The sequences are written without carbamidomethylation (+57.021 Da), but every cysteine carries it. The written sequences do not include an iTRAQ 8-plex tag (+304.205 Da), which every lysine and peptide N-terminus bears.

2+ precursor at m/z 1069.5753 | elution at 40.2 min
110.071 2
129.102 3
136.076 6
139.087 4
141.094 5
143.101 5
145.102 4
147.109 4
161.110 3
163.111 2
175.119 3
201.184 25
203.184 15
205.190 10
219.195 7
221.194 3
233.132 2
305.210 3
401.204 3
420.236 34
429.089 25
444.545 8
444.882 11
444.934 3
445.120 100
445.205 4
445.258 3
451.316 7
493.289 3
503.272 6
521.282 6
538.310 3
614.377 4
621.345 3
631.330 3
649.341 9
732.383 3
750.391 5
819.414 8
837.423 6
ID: DTQTSITDSSAIYK
P(correct): 99%
Modifications: only the fixed ones
Formula: C78[13C]14H152N22[15N]2O33
Calculated mass: 2137.1364 Da
Intensity explained: 29%
Bond coverage: 7 of 13
Order not shown by the fragments: I6-I12
Peak annotations: b1 (420.236), b3 (649.341), b5-18 (819.414), y1 (451.316), imm Y (136.076), b5 (837.423), b2 (521.282), b2-18 (503.272), b4 (750.391), y2 (614.377), a2 (493.289), a3 (621.345), b4-18 (732.383), intact tag (305.210), b3-18 (631.330)

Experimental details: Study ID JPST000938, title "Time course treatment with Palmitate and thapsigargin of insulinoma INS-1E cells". The sample was obtained from Rattus rattus. Sample conditions: material: INS-1E insulinoma cells; strain: INS-1E. Protease for the digest: trypsin. Fragmentation by HCD; spectra measured on LTQ Orbitrap Velos.